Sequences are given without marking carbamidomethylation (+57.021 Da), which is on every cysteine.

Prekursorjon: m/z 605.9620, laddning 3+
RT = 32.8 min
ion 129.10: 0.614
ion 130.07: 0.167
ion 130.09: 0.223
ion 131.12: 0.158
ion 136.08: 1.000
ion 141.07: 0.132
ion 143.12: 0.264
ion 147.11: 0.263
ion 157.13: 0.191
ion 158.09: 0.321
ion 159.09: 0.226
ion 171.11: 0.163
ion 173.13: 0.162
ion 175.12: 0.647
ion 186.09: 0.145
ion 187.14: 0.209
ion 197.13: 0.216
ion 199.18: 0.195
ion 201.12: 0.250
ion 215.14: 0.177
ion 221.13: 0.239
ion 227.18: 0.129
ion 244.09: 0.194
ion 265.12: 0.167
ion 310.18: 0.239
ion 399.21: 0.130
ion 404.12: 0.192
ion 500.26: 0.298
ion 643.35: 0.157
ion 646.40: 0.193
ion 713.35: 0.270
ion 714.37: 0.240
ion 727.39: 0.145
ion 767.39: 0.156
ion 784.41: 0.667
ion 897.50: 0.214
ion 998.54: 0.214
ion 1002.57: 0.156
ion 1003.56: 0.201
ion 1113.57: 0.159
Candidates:
1. ICDQWDTLGNLTHSR (prob. 0.99)
Modified residues: only the fixed ones
Backbone bonds with an ion: 8 of 14
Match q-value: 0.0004
From protein: Actinin alpha 4 (ACTN4, A0A286XH11)
Position in protein: 498-512
Fragment annotation: 158.09 = y1-NH3; 159.09 = W immonium; 175.12 = y1; 399.21 = y3; 404.12 = int. CDQ; 500.26 = y4; 727.39 = y6; 767.39 = y7-NH3; 784.41 = y7; 897.50 = y8; 998.54 = y9; 1113.57 = y10

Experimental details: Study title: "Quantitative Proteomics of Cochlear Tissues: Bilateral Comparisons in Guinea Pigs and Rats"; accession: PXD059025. Species in the dataset: Rattus norvegicus and Cavia porcellus. The sample: run type: fraction series; material: cochlea (whole tissue); health: healthy; extract: SDS-PAGE in-gel trypsin digest; fraction: gel slice 3. The digest was prepared with trypsin. MS2 spectra: HCD, acquired on Q Exactive.